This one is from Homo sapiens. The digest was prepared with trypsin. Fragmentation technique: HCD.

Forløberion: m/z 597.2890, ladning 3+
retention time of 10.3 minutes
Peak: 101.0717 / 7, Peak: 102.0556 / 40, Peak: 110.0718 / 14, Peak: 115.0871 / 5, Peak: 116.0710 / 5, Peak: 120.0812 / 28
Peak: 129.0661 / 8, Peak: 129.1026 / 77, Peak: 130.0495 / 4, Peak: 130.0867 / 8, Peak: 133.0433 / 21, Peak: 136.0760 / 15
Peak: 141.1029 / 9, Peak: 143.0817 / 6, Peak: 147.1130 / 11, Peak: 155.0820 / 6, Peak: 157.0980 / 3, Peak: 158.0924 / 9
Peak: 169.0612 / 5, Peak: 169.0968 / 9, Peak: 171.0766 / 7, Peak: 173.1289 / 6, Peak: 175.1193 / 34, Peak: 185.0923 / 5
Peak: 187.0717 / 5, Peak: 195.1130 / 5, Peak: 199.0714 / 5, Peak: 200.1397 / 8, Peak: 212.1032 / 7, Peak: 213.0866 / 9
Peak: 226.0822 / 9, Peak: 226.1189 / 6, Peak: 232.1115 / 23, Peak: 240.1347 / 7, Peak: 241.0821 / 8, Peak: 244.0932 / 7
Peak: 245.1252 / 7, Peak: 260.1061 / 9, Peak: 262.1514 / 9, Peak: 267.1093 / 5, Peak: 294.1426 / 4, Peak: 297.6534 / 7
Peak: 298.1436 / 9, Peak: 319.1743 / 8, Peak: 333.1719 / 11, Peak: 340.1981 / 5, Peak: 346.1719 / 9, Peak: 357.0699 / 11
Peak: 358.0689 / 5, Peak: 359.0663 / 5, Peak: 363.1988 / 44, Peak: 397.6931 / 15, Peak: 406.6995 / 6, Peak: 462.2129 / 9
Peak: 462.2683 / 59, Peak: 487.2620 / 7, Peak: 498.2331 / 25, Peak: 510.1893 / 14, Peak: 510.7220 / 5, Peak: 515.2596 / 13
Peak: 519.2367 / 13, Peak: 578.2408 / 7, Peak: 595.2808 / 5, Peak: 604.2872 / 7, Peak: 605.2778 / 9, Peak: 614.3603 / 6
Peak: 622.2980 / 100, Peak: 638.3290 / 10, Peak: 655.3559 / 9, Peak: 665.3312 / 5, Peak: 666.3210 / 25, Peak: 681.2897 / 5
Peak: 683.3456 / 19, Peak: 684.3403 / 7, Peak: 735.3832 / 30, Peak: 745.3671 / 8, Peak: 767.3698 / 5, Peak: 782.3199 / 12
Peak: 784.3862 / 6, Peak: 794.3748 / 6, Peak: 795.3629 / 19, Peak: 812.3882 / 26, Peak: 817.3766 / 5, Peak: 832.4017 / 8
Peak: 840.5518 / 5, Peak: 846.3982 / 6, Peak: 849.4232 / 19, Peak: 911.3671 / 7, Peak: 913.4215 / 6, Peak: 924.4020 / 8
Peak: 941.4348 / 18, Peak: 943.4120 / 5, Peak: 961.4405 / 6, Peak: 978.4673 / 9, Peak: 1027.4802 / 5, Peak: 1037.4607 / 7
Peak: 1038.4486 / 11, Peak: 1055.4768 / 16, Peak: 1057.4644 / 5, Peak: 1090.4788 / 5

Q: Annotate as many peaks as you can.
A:
175.12 → y1+ +R
262.15 → y2+ +S
363.20 → y3+ +T
462.27 → y4+ +V
622.30 → y5+ +C(cam)
735.38 → y6+ +L
849.42 → y7+ +N
978.47 → y8+ +E
515.26 → b4+
683.35 → b6+ +PA
812.39 → b7+ +E
406.70 → b7++
941.43 → b8+ +E
1055.48 → b9+ +N
158.09 → y1-NH3+
245.13 → y2-NH3+
346.17 → y3-NH3+
604.29 → y5-H2O+
605.28 → y5-NH3+
832.40 → y7-NH3+
961.44 → y8-NH3+
1090.48 → y9-NH3+
212.10 → b2-H2O+
213.09 → b2-NH3+
498.23 → b4-NH3+
595.28 → b5-NH3+
297.65 → b5-H2O++
298.14 → b5-NH3++
665.33 → b6-H2O+
666.32 → b6-NH3+
333.17 → b6-H2O++
794.37 → b7-H2O+
795.36 → b7-NH3+
397.69 → b7-H2O++
924.40 → b8-NH3+
462.21 → b8-H2O++
1037.46 → b9-H2O+
1038.45 → b9-NH3+
519.24 → b9-H2O++
101.07 → a1+
487.26 → a4+
655.36 → a6+
1027.48 → a9+
141.10 → int. PA-CO
169.10 → int. PA
226.08 → int. EN-H2O
232.11 → int. C(cam)V-CO
244.09 → int. EN
260.11 → int. C(cam)V
102.06 → imm E
133.04 → imm C(cam)

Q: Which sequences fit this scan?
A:
#1 QTREPAEENLC(cam)VTSR [confident, 99%]

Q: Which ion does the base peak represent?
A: The signal at m/z 622.2980 is annotated y5+: the last 5 residues (CVTSR), charge 1+.

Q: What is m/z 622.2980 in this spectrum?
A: Ion y5+ is the peak at m/z 622.2980: the last 5 residues (CVTSR), charge 1+.